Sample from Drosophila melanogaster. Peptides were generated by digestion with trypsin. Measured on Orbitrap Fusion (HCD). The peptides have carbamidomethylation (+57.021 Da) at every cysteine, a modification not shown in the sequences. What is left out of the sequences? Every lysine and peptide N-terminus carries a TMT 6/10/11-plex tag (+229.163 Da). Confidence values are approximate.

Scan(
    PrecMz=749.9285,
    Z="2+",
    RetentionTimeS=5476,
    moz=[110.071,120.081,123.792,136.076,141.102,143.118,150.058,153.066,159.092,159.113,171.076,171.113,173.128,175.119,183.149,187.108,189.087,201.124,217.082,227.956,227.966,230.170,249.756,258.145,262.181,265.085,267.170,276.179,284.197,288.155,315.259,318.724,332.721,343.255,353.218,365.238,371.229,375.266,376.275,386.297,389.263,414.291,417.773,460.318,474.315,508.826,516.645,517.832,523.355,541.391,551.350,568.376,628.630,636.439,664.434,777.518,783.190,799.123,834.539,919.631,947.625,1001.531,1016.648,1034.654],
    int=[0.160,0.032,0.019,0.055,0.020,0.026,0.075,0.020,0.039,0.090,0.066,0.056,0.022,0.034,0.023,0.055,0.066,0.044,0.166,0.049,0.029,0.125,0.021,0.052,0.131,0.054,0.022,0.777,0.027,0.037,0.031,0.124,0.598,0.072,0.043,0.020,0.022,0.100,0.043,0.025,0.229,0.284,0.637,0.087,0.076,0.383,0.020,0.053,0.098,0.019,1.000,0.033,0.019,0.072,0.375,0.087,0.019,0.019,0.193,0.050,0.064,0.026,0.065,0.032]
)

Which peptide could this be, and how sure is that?
IAHLLGLSVTDM - 99%

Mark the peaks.
imm. H = 110.071, LG-CO internal = 143.118, y1 = 150.058, SV-CO internal = 159.113, LG internal = 171.113, LS-CO internal = 173.128, SV internal = 187.108, TD-CO internal = 189.087, LS internal = 201.124, TD internal = 217.082, whole tag = 230.170, GLS internal = 258.145, y2 = 265.085, LLG internal = 284.197, SVT internal = 288.155, a1 = 315.259, b1 = 343.255, LGLS internal = 371.229, a2 = 386.297, b2 = 414.291, b6++ = 417.773, b7++ = 474.315, b8-H2O++ = 508.826, b8++ = 517.832, a3 = 523.355, b3 = 551.350, a4 = 636.439, b4 = 664.434, b5 = 777.518, b6 = 834.539, a7 = 919.631, b7 = 947.625, b8-H2O = 1016.648, b8 = 1034.654

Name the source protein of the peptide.
Myosin heavy chain, non-muscle (zip, Q99323), residues 473 to 484 (other genes whose proteins hold it: 2).

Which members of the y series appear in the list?
y1 and y2.

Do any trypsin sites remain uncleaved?
No missed sites.

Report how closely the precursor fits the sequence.
m/z calculated: 749.9287. Resulting error: -0.2 ppm.